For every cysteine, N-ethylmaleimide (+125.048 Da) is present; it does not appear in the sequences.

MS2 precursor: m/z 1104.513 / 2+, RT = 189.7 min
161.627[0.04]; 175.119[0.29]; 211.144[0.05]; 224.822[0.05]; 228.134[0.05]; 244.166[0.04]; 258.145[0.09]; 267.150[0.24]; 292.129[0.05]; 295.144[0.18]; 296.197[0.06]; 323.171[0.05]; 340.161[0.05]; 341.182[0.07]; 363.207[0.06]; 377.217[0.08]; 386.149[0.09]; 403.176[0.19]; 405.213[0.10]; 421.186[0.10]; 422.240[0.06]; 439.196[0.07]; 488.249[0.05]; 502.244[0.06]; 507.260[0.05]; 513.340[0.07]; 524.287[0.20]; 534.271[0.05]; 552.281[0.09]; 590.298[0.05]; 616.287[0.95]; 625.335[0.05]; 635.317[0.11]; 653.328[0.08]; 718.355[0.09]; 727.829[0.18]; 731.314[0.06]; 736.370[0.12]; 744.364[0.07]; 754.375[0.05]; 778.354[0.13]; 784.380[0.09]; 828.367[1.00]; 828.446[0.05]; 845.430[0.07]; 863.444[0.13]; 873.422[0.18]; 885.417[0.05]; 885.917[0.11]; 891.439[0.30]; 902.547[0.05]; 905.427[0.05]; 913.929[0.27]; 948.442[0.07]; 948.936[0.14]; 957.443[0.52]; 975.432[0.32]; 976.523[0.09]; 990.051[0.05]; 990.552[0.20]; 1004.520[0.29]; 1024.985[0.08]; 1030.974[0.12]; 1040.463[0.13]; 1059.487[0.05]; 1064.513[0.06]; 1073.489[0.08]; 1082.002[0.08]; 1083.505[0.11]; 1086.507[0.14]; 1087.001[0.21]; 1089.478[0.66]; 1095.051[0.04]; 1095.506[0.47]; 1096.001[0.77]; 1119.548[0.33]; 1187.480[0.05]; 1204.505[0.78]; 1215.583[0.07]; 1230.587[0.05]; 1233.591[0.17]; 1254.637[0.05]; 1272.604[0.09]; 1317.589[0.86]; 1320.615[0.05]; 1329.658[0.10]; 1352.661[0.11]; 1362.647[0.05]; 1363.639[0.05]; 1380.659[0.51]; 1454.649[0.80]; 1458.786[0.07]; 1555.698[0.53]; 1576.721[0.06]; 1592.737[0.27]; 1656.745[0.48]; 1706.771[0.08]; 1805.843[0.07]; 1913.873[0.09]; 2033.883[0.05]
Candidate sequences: {"FFSGLTTHLDNFPDNVCR": "firm"}
Chemical formula: C99H142N26O30S
Theoretical neutral mass: 2207.0106 Da
Explained intensity: 83%
Bonds covered: 17 of 17
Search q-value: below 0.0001
From protein: N-terminal kinase-like protein (yata, Q9VAH7)
Residues: 293-310
Species: Drosophila melanogaster
Order taken from the database: none
Fragment ions:
- y1, 175.119
- y2, 403.176
- y3, 502.244
- y4, 616.287
- y5, 731.314
- y6, 828.367
- y7, 975.432
- y8, 1089.478
- y9, 1204.505
- y10, 1317.589
- y11, 1454.649
- y11++, 727.829
- y12, 1555.698
- y12++, 778.354
- y13, 1656.745
- y14++, 885.417
- y15++, 913.929
- y16, 1913.873
- y16++, 957.443
- y17++, 1030.974
- b2, 295.144
- b4, 439.196
- b5, 552.281
- b6, 653.328
- b7, 754.375
- b8, 891.439
- b9, 1004.520
- b10, 1119.548
- b11, 1233.591
- b12, 1380.659
- b14, 1592.737
- b15, 1706.771
- b16, 1805.843
- y2-NH3, 386.149
- y9-NH3, 1187.480
- y16-H2O++, 948.442
- y16-NH3++, 948.936
- b4-H2O, 421.186
- b5-H2O, 534.271
- b6-H2O, 635.317
- b7-H2O, 736.370
- b8-H2O, 873.422
- b11-H2O, 1215.583
- b12-H2O, 1362.647
- b12-NH3, 1363.639
- a2, 267.150
- a5, 524.287
- a6, 625.335
- a8, 863.444
- a9, 976.523
- a12, 1352.661
- precursor-H2O++, 1095.506
- precursor-NH3++, 1096.001
- int SGL, 258.145
- int FSG, 292.129
- int TTH, 340.161
- int FSGL, 405.213
- y14++ isotope, 885.917

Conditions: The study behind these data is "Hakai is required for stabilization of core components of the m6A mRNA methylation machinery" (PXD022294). Taxon: Drosophila melanogaster. Experimental condition: strain: S2R+; material: cells; genotype: control knockdown (lacZ dsRNA). Protein cleavage by trypsin. The spectra come from Q Exactive Plus, and fragmentation was by HCD.